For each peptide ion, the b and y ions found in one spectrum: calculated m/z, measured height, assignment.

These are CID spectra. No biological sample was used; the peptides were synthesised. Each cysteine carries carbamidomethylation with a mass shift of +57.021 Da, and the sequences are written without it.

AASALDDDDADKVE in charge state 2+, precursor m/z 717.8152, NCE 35
230.114 20 = b3+
247.129 120 = y2+
301.151 50 = b4+
375.224 110 = y3+
396.175 70 = y7++
414.235 200 = b5+
490.251 110 = y4+
511.201 30 = y9++
529.262 140 = b6+
561.288 70 = y5+
567.743 20 = y10++
594.754 670 = b12++
603.262 20 = y11++
644.289 560 = b7+
646.778 250 = y12++
676.315 100 = y6+
682.297 60 = y13++
759.316 80 = b8+
791.342 100 = y7+
874.342 130 = b9+
906.369 180 = y8+
945.380 130 = b10+
1021.396 550 = y9+
1060.406 460 = b11+
1134.480 210 = y10+
1188.501 1000 = b12+
1205.517 60 = y11+
1287.570 420 = b13+
1292.549 50 = y12+

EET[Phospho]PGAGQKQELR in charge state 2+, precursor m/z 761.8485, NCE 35
288.203 50 = y2+
440.106 20 = b3+
493.773 20 = y9++
542.299 1000 = y10++
545.304 40 = y4+
632.806 40 = y11++
673.399 20 = y5+
697.327 20 = y12++
858.479 50 = y7+
929.516 20 = y8+
1083.591 70 = y10+

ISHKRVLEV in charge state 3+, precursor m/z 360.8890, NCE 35
118.086 80 = y1+
201.123 30 = b2+
311.693 10 = b5++
338.182 20 = b3+
372.242 10 = y6++
417.769 80 = b7++
440.772 140 = y7++
482.290 1000 = b8++
484.288 380 = y8++

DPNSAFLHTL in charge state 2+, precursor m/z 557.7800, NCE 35
213.087 101 = b2+
233.150 145 = y2+
315.684 43 = y5++
327.130 130 = b3+
370.208 420 = y3+
414.162 377 = b4+
441.709 116 = b8++
451.740 159 = y8++
483.293 623 = y4+
485.199 377 = b5+
492.233 493 = b9++
500.267 710 = y9++
630.361 1000 = y5+
632.267 304 = b6+
701.398 812 = y6+
745.352 362 = b7+
788.430 493 = y7+
882.410 232 = b8+
902.473 275 = y8+
983.458 72 = b9+

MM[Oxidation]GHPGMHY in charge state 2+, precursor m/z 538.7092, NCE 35
182.081 50 = y1+
279.083 60 = b2+
319.140 70 = y2+
336.105 20 = b3+
371.160 30 = y6++
399.671 60 = y7++
448.172 470 = b8++
450.181 20 = y3+
473.164 530 = b4+
507.202 1000 = y4+
604.255 630 = y5+
627.238 10 = b6+
741.314 30 = y6+
758.278 100 = b7+
798.335 270 = y7+
895.337 60 = b8+
945.371 30 = y8+

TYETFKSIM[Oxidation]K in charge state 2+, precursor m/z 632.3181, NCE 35
265.118 489 = b2+
294.148 159 = y2+
394.161 216 = b3+
407.232 68 = y3+
435.741 57 = y7++
494.264 648 = y4+
495.209 261 = b4+
500.263 955 = y8++
559.265 57 = b9++
581.794 364 = y9++
622.359 375 = y5+
642.277 102 = b5+
769.428 534 = y6+
770.372 205 = b6+
857.404 80 = b7+
870.475 898 = y7+
970.488 148 = b8+
999.518 1000 = y8+
1117.523 216 = b9+

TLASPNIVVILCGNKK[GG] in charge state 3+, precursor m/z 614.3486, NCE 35
215.139 40 = b2+
470.261 10 = b5+
560.315 10 = y4+
584.304 20 = b6+
686.392 20 = y11++
720.346 10 = y5+
734.919 50 = y12++
778.435 120 = y13++
790.945 30 = b15++
813.953 1000 = y14++
870.495 10 = y15++

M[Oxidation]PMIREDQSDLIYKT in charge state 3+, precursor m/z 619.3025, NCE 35
245.095 83 = b2+
248.160 83 = y2+
376.136 83 = b3+
387.685 21 = b6++
411.224 188 = y3+
445.199 146 = b7++
484.258 42 = y8++
489.220 42 = b4+
509.228 146 = b8++
524.308 188 = y4+
541.772 42 = y9++
552.744 42 = b9++
610.258 333 = b10++
637.392 188 = y5+
645.321 62 = b5+
666.800 1000 = b11++
684.344 188 = y11++
723.342 688 = b12++
740.886 542 = y12++
752.419 83 = y6+
774.364 104 = b6+
804.873 438 = b13++
806.406 896 = y13++
839.451 146 = y7+
854.932 812 = y14++
868.921 146 = b14++
889.391 42 = b7+
967.509 125 = y8+
1017.449 21 = b8+
1219.508 21 = b10+
1332.592 42 = b11+
1445.676 42 = b12+

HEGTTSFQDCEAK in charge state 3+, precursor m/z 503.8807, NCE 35
147.113 20 = y1+
218.150 60 = y2+
254.115 20 = y4++
307.132 40 = b6++
311.629 60 = y5++
347.193 40 = y3+
375.658 390 = y6++
380.667 330 = b7++
425.178 80 = b4+
444.696 380 = b8++
449.192 480 = y7++
492.708 1000 = y8++
526.226 130 = b5+
543.232 20 = y9++
582.225 50 = b10++
613.258 670 = b6+
622.250 820 = y5+
646.746 130 = b11++
682.265 340 = b12++
686.788 10 = y12++
750.309 850 = y6+
760.326 240 = b7+
888.385 30 = b8+
897.377 90 = y7+

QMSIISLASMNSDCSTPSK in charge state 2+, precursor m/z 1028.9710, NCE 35
331.198 235 = y3+
347.138 25 = b3+
432.245 111 = y4+
460.222 62 = b4+
498.209 37 = y9++
519.277 49 = y5+
563.729 25 = y10++
573.307 136 = b5+
642.763 99 = y12++
660.339 62 = b6+
679.308 161 = y6+
699.305 37 = y13++
773.423 111 = b7+
794.335 148 = y7+
799.363 62 = y15++
844.460 123 = b8+
855.906 74 = y16++
881.367 247 = y8+
899.422 123 = y17++
931.492 74 = b9+
995.410 605 = y9+
1062.532 37 = b10+
1126.450 235 = y10+
1176.575 49 = b11+
1213.482 1000 = y11+
1263.607 25 = b12+
1284.520 605 = y12+
1378.634 86 = b13+
1397.604 161 = y13+
1484.636 457 = y14+
1538.665 12 = b14+
1597.720 99 = y15+
1625.697 25 = b15+
1710.804 62 = y16+
1726.745 123 = b16+
1797.836 37 = y17+
1910.829 25 = b18+

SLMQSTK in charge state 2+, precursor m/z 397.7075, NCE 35
201.123 290 = b2+
248.160 10 = y2+
297.649 60 = y5++
332.164 30 = b3+
335.193 40 = y3+
354.191 30 = y6++
460.222 10 = b4+
463.251 120 = y4+
594.292 1000 = y5+

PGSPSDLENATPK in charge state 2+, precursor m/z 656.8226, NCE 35
242.114 259 = b3+
244.166 259 = y2+
345.213 111 = y3+
386.714 37 = y7++
416.250 19 = y4+
426.198 37 = b5+
530.293 185 = y5+
536.269 426 = y10++
541.225 389 = b6+
579.786 389 = y11++
608.296 19 = y12++
772.420 500 = y7+
783.352 74 = b8+
887.447 185 = y8+
897.395 56 = b9+
968.432 56 = b10+
974.479 167 = y9+
1069.480 241 = b11+
1071.532 1000 = y10+
1158.564 167 = y11+
1215.585 167 = y12+